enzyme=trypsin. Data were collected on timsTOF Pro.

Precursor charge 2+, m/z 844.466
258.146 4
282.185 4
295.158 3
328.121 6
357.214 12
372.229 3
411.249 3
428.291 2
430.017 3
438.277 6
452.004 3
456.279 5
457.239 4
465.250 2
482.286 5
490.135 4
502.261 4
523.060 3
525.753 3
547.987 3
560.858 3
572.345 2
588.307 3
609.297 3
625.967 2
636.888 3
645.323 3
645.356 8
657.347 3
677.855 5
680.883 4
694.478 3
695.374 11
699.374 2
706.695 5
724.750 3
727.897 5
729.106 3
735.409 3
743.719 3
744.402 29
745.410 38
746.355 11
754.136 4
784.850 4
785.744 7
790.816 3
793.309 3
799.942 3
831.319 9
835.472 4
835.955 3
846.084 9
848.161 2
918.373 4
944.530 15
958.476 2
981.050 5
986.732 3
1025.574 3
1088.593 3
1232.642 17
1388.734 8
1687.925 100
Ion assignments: y3 at 411.25, y4 at 482.29, y5 at 645.36, y8 at 944.53, y10 at 1088.59, y11++ at 588.31, y12 at 1232.64, y14 at 1388.73, b4 at 357.21, b5 at 456.28, b8 at 657.35, b9 at 744.40, y4-NH3 at 465.25, y15-H2O++ at 735.41, b3-H2O at 282.19, b5-H2O at 438.28, b12-H2O at 1025.57, a5 at 428.29, prec-NH3++ at 835.96, prec at 1687.93
Interpretation: TVVGVGSGSTVVYAVHR
Chance of being right: 0.99
Modifications: none
Calculated monoisotopic mass: 1686.9053 Da
Bond coverage: 10 of 16
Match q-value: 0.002
Neutral mass: 1686.917 Da